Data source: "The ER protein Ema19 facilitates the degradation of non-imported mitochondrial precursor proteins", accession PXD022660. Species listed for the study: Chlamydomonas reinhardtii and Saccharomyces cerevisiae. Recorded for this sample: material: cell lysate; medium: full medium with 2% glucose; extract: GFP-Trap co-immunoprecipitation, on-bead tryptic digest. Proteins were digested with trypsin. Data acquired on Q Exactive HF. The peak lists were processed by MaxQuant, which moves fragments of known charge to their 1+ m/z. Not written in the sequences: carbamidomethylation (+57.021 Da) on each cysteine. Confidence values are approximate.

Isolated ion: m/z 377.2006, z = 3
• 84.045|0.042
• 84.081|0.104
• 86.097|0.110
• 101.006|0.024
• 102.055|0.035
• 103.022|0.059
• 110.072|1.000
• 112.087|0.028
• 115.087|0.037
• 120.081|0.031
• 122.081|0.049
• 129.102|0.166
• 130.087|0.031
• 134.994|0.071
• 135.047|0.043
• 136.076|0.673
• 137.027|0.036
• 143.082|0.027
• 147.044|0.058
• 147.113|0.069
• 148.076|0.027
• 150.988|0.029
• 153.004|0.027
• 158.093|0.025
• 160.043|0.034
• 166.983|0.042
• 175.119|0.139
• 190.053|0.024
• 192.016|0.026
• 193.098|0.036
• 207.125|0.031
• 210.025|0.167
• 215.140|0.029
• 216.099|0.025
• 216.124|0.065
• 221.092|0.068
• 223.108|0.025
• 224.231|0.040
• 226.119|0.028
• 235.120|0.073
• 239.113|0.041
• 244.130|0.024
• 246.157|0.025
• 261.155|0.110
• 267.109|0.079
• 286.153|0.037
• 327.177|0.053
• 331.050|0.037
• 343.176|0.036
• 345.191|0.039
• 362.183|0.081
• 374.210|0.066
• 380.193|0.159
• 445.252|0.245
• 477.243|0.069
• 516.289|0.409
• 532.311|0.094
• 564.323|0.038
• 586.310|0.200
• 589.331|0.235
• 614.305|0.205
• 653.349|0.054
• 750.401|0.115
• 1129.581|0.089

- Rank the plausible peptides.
  HEIPHAAAQR
Estimated confidence: 0.99
Runners-up: nothing close

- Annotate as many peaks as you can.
  175.119 y1+, 445.252 y4+, 516.289 y5+, 653.349 y6+, 327.177 y6++, 750.401 y7+, 267.109 b2+, 380.193 b3+, 477.243 b4+, 614.305 b5+, 343.176 b6++, 158.093 y1-NH3+, 286.153 y2-NH3+, 362.183 b3-H2O+, 239.113 a2+, 586.310 a5+, 1129.581 parent+, 115.087 int. AA-CO, 143.082 int. AA, 207.125 int. PH-CO, 235.120 int. PH, 84.045 immonium E-H2O, 86.097 immonium L/I, 102.055 immonium E, 110.072 immonium H, 112.087 immonium R-NH3

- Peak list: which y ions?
  y1, y4, y5, y6 and y7.